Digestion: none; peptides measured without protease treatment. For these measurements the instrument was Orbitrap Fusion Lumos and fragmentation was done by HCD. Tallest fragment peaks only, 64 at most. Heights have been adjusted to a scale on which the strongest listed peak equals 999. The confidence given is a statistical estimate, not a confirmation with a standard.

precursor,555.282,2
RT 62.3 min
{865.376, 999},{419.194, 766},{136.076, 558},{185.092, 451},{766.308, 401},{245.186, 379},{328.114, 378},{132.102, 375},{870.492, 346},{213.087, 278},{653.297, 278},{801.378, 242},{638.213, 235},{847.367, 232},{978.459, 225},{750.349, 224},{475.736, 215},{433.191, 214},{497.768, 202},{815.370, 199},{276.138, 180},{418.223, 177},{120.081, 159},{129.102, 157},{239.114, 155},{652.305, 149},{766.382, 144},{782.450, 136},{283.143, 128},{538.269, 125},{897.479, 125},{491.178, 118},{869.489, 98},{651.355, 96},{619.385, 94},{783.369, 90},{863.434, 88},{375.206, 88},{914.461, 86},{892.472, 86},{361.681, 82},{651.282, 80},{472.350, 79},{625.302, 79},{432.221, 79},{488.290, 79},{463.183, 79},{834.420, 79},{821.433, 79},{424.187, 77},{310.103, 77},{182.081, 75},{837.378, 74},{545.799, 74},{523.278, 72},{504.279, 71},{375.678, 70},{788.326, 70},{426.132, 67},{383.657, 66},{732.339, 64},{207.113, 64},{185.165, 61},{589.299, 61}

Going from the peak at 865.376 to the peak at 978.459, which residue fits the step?
The spacing comes out at 113.083. That corresponds to leucine or isoleucine (L/I), residue mass 113.084.

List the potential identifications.
DPDYM(+15.99)KVIL
Match confidence: very high
Lower-ranked matches: nothing close

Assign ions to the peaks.
* 132.10 = y1
* 245.19 = y2
* 472.35 = y4
* 619.39 = y5
* 782.45 = y6
* 897.48 = y7
* 497.77 = y8 2+
* 213.09 = b2
* 328.11 = b3
* 491.18 = b4
* 638.21 = b5
* 766.31 = b6
* 383.66 = b6 2+
* 865.38 = b7
* 433.19 = b7 2+
* 978.46 = b8
* 310.10 = b3-H2O
* 801.38 = b7-CH4SO
* 847.37 = b7-H2O
* 424.19 = b7-H2O 2+
* 914.46 = b8-CH4SO
* 185.09 = a2
* 463.18 = a4
* 837.38 = a7
* 276.14 = int. M(+15.99)K
* 375.21 = int. M(+15.99)KV
* 426.13 = int. DYM(+15.99)
* 488.29 = int. M(+15.99)KVI
* 538.27 = int. YM(+15.99)KV
* 651.28 = int. PDYM(+15.99)K
* 750.35 = int. PDYM(+15.99)KV
* 136.08 = imm. Y